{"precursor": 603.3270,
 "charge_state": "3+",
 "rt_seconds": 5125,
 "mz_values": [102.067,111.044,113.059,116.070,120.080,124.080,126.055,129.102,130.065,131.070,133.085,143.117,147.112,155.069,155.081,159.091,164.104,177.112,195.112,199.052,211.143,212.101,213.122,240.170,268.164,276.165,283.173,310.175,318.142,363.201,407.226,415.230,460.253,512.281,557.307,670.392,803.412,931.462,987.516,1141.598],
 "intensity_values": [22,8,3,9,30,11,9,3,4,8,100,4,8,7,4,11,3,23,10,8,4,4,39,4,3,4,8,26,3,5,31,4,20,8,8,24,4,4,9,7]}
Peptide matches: {"IPPPPPAPYGPGIFPPPP": "90%"}
Modified residues: none | Precursor mass error: -6.5 ppm | Explained intensity: 47% | Cleavages seen: 7 of 17 | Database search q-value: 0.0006 | Source protein: Submaxillary gland androgen-regulated protein 3B (SMR3B, P02814) | Protein positions: 59-76 | Precursor neutral mass: 1806.959 Da | Cleavage: one end was not made by the enzyme | Order not fixed by the main ion series: I1-P2, P3-A7, P8-G12, I13-F14
Interpreted peaks: y1 at 116.070; y2 at 213.122; y3 at 310.175; y4 at 407.226; b2 at 211.143; b7 at 670.392; b12 at 1141.598; y2-H2O at 195.112; internal GPG at 212.101; internal PGI at 268.164; internal PYG at 318.142; internal PPPA at 363.201; internal PGIF at 415.230; internal PPPPA at 460.253; internal PGIFP at 512.281; internal PPPPPA at 557.307; imm F at 120.080

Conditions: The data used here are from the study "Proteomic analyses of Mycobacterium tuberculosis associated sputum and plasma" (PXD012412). The study's record names Mycobacterium tuberculosis and Homo sapiens. Protease used: trypsin. Instrument: Q Exactive; fragmentation: HCD.